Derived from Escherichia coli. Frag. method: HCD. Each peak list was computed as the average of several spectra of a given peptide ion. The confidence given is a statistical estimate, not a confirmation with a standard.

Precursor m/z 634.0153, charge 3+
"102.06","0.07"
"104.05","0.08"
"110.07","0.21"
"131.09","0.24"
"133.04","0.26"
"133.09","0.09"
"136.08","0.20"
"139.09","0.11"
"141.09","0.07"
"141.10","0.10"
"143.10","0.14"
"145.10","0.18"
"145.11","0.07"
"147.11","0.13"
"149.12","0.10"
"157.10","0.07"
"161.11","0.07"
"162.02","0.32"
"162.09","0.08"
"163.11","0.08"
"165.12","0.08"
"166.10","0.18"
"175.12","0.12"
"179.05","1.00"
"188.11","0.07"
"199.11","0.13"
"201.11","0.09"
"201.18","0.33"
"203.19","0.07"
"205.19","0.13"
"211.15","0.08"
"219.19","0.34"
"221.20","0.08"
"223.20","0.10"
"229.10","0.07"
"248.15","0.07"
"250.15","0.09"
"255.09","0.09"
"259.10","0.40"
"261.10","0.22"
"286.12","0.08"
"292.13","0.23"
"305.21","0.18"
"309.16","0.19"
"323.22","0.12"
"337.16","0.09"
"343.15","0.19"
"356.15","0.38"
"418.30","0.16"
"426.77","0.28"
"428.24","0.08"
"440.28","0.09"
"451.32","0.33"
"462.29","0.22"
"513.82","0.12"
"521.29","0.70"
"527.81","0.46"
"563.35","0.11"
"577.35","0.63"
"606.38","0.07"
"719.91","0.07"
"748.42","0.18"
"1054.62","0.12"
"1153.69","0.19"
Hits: {"(itraq8)-K(itraq8)DAMVPMGGLLC(cam)": "99%"}
Modified residues: an iTRAQ 8-plex tag on the N-terminus, an iTRAQ 8-plex tag on K1 and carbamidomethylation on C12; Formula: C68[13C]14H142N20[15N]2O22S3; Explained intensity: 36%; Order not shown by the fragments: K1-D2, P6-G8
Peak annotations: y(1) 179.05, y(2) 292.13, b(2)++ 426.77, b(3)++ 462.29, b(4) 1054.62, b(4)++ 527.81, b(5) 1153.69, b(5)++ 577.35, b(8)++ 719.91, b(9)++ 748.42, int. PMG 286.12, int. PMGG 343.15, M immonium 104.05, C(cam) immonium 133.04, intact tag 305.21